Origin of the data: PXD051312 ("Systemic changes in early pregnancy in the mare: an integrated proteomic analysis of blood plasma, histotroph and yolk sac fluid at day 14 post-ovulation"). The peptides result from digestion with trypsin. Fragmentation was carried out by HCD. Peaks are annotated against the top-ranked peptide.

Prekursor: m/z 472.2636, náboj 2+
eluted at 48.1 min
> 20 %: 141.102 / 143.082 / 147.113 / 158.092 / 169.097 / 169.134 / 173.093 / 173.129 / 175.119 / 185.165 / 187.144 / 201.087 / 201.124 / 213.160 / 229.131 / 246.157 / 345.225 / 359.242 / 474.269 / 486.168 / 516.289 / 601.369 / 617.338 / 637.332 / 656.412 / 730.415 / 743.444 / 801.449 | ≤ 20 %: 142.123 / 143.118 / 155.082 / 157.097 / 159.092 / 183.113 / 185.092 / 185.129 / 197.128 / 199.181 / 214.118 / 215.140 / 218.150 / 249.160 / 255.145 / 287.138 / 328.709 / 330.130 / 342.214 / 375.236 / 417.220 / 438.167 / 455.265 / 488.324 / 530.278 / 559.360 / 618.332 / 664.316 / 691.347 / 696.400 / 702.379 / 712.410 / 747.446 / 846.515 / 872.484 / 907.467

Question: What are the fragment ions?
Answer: {"175.12": "y1", "246.16": "y2", "359.24": "y3", "601.37": "y5", "730.42": "y6", "801.45": "y7", "872.48": "y8", "143.08": "b2", "214.12": "b3", "158.09": "y1-NH3", "229.13": "y2-NH3", "342.21": "y3-NH3", "330.13": "internal-AEE"}

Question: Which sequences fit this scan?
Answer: AAAEELLAR 0.99
Apparently also in the isolation window: TVSPALISR/2 at m/z 472.28, with b2 201.12, y3 375.24, y5 559.36, y6 656.41, y7 743.44